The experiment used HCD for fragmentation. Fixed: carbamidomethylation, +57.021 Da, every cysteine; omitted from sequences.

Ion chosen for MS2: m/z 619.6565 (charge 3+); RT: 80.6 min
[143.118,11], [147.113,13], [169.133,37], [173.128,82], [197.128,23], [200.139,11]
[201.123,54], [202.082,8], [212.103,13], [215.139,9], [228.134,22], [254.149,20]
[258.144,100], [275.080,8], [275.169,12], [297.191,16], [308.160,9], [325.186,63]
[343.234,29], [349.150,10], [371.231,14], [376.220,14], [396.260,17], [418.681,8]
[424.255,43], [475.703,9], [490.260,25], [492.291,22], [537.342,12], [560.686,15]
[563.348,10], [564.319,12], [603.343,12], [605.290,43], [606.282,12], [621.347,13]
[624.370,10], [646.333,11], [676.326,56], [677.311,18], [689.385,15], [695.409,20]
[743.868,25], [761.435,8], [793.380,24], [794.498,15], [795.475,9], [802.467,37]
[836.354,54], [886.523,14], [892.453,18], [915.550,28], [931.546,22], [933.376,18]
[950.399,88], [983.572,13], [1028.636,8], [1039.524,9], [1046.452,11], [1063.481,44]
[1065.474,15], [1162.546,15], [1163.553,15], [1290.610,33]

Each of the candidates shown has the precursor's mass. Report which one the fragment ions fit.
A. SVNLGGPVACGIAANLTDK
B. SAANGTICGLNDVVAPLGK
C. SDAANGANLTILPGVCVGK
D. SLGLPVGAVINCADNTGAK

Option D. b and y ions that find a matching peak: 1 for A, 1 for B, 1 for C and 19 for D.

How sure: 99%
Ions assigned:
147.113 → y1
169.133 → int PV-CO
173.128 → a2
197.128 → int PV
200.139 → y2-H2O
201.123 → b2
228.134 → int IN
254.149 → int PVG
258.144 → b3
275.080 → int NC
275.169 → y3
325.186 → int PVGA
343.234 → a4
371.231 → b4
376.220 → y4
418.681 → y8 2+
424.255 → int PVGAV
475.703 → y9 2+
490.260 → y5
537.342 → int PVGAVI
605.290 → y6
624.370 → b7
676.326 → y7
695.409 → b8
743.868 → y15 2+
836.354 → y8
933.376 → y9-NH3
950.399 → y9
1046.452 → y10-NH3
1063.481 → y10
1162.546 → y11
1163.553 → y11 iso1
1290.610 → y13